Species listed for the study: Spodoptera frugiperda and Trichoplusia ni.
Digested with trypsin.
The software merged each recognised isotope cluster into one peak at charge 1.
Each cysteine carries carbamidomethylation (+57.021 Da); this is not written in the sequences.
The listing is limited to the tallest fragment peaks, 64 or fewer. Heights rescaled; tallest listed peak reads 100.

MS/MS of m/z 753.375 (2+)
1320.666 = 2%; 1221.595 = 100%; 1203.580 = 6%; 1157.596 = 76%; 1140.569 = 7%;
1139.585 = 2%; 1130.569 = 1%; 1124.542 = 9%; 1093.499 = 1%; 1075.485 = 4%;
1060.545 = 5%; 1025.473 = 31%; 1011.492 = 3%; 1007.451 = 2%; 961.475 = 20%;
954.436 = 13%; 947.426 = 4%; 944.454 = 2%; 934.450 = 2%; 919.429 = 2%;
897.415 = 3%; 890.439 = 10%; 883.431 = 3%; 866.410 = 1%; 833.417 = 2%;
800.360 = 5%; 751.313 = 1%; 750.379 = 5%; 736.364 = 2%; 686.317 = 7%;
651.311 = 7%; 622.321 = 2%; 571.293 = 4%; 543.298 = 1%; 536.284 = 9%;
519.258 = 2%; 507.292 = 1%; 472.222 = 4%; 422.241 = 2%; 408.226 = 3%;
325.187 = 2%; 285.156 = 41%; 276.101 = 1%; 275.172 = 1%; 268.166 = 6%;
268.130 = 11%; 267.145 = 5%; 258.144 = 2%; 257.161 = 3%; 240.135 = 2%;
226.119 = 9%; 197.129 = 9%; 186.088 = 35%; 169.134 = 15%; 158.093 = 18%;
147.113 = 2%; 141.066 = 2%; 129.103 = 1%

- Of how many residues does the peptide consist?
  Its length is 14 residues.

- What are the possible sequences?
  NAVPVAGM[Oxidation]VDNFQK
Chance of being right: 99%
Also possible: n/a

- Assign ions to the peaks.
  y1-H2O at 129.10 | y1 at 147.11 | a2 at 158.09 | VP-CO internal at 169.13 | b2 at 186.09 | VP internal at 197.13 | a3 at 257.16 | y2-NH3 at 258.14 | b3-H2O at 267.15 | b3-NH3 at 268.13 | AVP internal at 268.17 | y2 at 275.17 | AGM[Oxidation] internal at 276.10 | b3 at 285.16 | PVAG internal at 325.19 | y3 at 422.24 | PVAGM[Oxidation] internal at 472.22 | y4-NH3 at 519.26 | y4 at 536.28 | PVAGM[Oxidation]V internal at 571.29 | y5 at 651.31 | y6 at 750.38 | y7-CH4SO at 833.42 | y8-CH4SO at 890.44 | y7 at 897.42 | y8 at 954.44 | y9-CH4SO at 961.48 | y9 at 1025.47 | y10-CH4SO at 1060.55 | y10 at 1124.54 | y11-CH4SO at 1157.60 | y11-H2O at 1203.58 | y11 at 1221.60 | y12 at 1320.67